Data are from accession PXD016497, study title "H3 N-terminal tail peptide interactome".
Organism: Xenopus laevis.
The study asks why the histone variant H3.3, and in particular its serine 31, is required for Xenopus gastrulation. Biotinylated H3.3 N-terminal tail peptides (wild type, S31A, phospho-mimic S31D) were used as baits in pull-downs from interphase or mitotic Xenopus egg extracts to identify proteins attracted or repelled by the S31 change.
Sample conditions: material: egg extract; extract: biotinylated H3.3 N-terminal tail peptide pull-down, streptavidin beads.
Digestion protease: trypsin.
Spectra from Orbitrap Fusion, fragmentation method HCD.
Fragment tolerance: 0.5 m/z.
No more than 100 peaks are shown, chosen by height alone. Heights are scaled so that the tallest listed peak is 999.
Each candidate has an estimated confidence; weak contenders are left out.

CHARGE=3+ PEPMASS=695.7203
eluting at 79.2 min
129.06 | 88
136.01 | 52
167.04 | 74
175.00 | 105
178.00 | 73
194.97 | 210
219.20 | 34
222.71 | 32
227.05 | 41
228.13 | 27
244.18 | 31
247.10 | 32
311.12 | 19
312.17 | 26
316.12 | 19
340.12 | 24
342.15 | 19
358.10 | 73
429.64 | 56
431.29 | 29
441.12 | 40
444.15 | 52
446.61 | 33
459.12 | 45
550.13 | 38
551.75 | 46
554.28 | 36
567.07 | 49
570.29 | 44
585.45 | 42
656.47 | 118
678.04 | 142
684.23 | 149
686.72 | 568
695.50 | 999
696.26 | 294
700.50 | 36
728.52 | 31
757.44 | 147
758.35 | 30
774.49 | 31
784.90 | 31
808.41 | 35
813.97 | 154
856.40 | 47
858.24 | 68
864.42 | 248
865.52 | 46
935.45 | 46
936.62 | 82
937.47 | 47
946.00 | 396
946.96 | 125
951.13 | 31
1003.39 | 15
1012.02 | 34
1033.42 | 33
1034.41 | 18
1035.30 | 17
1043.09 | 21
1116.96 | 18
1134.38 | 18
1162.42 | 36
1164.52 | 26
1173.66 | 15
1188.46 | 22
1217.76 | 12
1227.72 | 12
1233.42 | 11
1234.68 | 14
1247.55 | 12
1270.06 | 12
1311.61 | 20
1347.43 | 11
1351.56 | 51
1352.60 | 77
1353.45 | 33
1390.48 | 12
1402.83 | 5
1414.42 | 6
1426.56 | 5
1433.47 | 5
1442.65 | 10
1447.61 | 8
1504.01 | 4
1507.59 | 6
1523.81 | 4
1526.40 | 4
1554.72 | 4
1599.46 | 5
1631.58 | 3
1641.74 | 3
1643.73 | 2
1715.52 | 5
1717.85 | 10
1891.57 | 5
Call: GHYTIGKELIDSVLDRIR
Reliability: 90%
Close rivals: n/a
Mods: none
Monoisotopic mass: 2084.1378 Da
Matched intensity: 32%
From protein: Tubulin alpha chain (tubal3.S, Q6NRV3)
Position in protein: 106-123
Organism: Xenopus laevis
Precursor neutral mass: 2084.139 Da
Residues whose order the peaks leave open: G1-H2, I5-D11, S12-D15, R16-I17
Assignments: 136.01 immonium Y, 167.04 a(2), 175.00 y(1), 178.00 b(2)-NH3, 194.97 b(2), 222.71 y(3)++, 340.12 b(3)-H2O, 358.10 b(3), 429.64 y(7)++, 441.12 b(4)-H2O, 444.15 y(3), 459.12 b(4), 554.28 b(5)-H2O, 757.44 y(13)++ or b(7), 813.97 y(14)++, 858.24 y(7), 864.42 y(15)++, 946.00 y(16)++, 1227.72 b(11), 1311.61 y(11)-NH3, 1641.74 b(15)